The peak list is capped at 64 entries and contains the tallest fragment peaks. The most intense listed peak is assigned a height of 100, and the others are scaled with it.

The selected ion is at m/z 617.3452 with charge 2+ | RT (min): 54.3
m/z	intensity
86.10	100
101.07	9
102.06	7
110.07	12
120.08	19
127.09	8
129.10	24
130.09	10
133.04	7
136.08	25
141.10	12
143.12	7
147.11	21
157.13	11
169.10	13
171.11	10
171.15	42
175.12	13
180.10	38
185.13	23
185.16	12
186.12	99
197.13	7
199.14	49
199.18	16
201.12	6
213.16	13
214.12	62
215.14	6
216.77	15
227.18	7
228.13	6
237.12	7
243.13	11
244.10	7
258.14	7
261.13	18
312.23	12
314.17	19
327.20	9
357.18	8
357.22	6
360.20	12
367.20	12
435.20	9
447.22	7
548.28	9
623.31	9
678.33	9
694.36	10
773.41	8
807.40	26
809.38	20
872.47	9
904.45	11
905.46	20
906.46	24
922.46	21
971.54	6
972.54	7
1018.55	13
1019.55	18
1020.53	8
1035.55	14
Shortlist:
#1 VVILDAGAQYGK	very high, 99%
PTMs: none | Elemental formula: C56H92N14O17 | Calculated mass: 1232.6765 Da | Precursor error: -0.5 ppm | Cleavages seen: 7 of 11 | Measured neutral mass: 1232.676 Da | Order not fixed by the main ion series: G7-Q9, Y10-G11
Fragment ions:
86.10	100	L/I immonium
101.07	9	Q immonium
102.06	7	unassigned
110.07	12	unassigned
120.08	19	unassigned
127.09	8	unassigned
129.10	24	y1-H2O+
130.09	10	y1-NH3+
133.04	7	unassigned
136.08	25	Y immonium
141.10	12	unassigned
143.12	7	unassigned
147.11	21	y1+
157.13	11	unassigned
169.10	13	unassigned
171.11	10	unassigned
171.15	42	a2+
175.12	13	unassigned
180.10	38	unassigned
185.13	23	unassigned
185.16	12	unassigned
186.12	99	y2-H2O+
197.13	7	unassigned
199.14	49	b2+
199.18	16	unassigned
201.12	6	unassigned
213.16	13	unassigned
214.12	62	unassigned
215.14	6	unassigned
216.77	15	unassigned
227.18	7	unassigned
228.13	6	unassigned
237.12	7	unassigned
243.13	11	unassigned
244.10	7	unassigned
258.14	7	unassigned
261.13	18	unassigned
312.23	12	b3+
314.17	19	unassigned
327.20	9	unassigned
357.18	8	internal-LDAG
357.22	6	unassigned
360.20	12	unassigned
367.20	12	y3+
435.20	9	unassigned
447.22	7	unassigned
548.28	9	unassigned
623.31	9	y6+
678.33	9	unassigned
694.36	10	y7+
773.41	8	unassigned
807.40	26	unassigned
809.38	20	y8+
872.47	9	unassigned
904.45	11	y9-H2O+
905.46	20	unassigned
906.46	24	unassigned
922.46	21	y9+
971.54	6	unassigned
972.54	7	unassigned
1018.55	13	unassigned
1019.55	18	unassigned
1020.53	8	unassigned
1035.55	14	y10+

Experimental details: Proteins were subjected to digestion with trypsin. These are HCD spectra acquired on Q Exactive HF-X.